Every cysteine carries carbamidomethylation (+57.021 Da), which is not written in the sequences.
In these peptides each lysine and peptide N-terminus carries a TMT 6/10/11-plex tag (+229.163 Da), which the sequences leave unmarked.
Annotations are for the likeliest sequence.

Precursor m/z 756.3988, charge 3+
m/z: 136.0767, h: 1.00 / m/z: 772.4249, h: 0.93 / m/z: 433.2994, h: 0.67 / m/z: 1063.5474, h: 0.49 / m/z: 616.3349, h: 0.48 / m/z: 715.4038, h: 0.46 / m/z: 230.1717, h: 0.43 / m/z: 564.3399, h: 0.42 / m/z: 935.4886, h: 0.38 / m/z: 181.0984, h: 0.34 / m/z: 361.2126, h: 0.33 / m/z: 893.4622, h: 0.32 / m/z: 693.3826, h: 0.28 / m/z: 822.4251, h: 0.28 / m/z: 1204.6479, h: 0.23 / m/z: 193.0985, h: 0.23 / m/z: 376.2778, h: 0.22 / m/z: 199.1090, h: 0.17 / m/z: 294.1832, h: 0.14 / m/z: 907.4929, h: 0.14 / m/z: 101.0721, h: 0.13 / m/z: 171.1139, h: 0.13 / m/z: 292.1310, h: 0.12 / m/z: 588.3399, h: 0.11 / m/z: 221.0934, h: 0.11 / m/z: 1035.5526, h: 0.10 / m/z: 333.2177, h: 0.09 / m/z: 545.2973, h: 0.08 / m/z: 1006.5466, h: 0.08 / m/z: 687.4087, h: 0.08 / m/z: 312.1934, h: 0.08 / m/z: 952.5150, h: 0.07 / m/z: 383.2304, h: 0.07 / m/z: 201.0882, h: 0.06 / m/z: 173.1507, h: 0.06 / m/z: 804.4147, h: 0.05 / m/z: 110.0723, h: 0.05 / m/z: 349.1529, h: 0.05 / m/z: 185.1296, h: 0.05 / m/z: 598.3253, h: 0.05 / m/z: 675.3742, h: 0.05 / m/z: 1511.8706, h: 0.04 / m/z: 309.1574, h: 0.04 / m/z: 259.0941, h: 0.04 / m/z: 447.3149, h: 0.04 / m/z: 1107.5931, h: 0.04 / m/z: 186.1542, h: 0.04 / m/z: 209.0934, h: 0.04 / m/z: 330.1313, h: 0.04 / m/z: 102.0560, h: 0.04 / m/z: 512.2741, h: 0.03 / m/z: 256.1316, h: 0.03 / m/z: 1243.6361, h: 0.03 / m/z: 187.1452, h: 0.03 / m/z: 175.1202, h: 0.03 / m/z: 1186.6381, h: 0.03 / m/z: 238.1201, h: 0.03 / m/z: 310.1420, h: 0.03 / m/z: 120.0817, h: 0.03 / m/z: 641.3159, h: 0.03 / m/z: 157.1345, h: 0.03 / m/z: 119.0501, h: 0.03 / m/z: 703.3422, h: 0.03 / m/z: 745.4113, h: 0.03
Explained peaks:
- y1+, 376.2778
- y2+, 433.2994
- y3+, 564.3399
- y4+, 693.3826
- y5+, 822.4251
- y6+, 893.4622
- y7+, 1006.5466
- y8+, 1107.5931
- y9+, 1204.6479
- b1+, 361.2126
- b3+, 545.2973
- b4+, 616.3349
- b5+, 715.4038
- b6+, 772.4249
- b7+, 935.4886
- b8+, 1063.5474
- y4-H2O+, 675.3742
- y5-H2O+, 804.4147
- y9-H2O+, 1186.6381
- b4-H2O+, 598.3253
- b10-H2O+, 1243.6361
- a1+, 333.2177
- a4+, 588.3399
- a5+, 687.4087
- a7+, 907.4929
- a8+, 1035.5526
- internal LA-CO, 157.1345
- internal AV, 171.1139
- internal PT-H2O, 181.0984
- internal LA, 185.1296
- internal GY-CO, 193.0985
- internal PT, 199.1090
- internal AE, 201.0882
- internal GY, 221.0934
- internal PSA-H2O, 238.1201
- internal PSA, 256.1316
- internal EE, 259.0941
- internal YQ, 292.1310
- internal PTL-H2O, 294.1832
- internal PTL, 312.1934
- internal AEE, 330.1313
- internal GYQ, 349.1529
- internal PTLA, 383.2304
- internal PTLAE, 512.2741
- internal PTLAEE, 641.3159
- immonium Q, 101.0721
- immonium E, 102.0560
- immonium Y, 136.0767
- intact tag, 230.1717
Proposed peptide: MPSAVGYQPTLAEEMGK, confident, 99%
Elemental formula: C94[13C]8H165N21[15N]2O30S2; Theoretical neutral mass: 2266.1743 Da; Mass error: +0.1 ppm; Protein match: ATP synthase subunit beta (atpD, Q0K5M7); Residues: 268-284; Precursor neutral mass: 2266.175 Da

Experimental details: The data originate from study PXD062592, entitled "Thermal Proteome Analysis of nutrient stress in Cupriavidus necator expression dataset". Sample source (organism): Cupriavidus necator H16. Cells lysed in urea or heated over a 30–100 °C gradient then lysed; tryptic digestion, TMT-10plex labelling for thermal profiling; nano-LC C18, 300 min gradient; Q Exactive positive mode, top-12 DDA HCD; MaxQuant search. The sample: strain: H16; material: cells. The digesting enzyme was trypsin. The mass spectrometer was Q Exactive. Processing: isotope clusters collapsed and converted to charge 1; other peaks left as measured.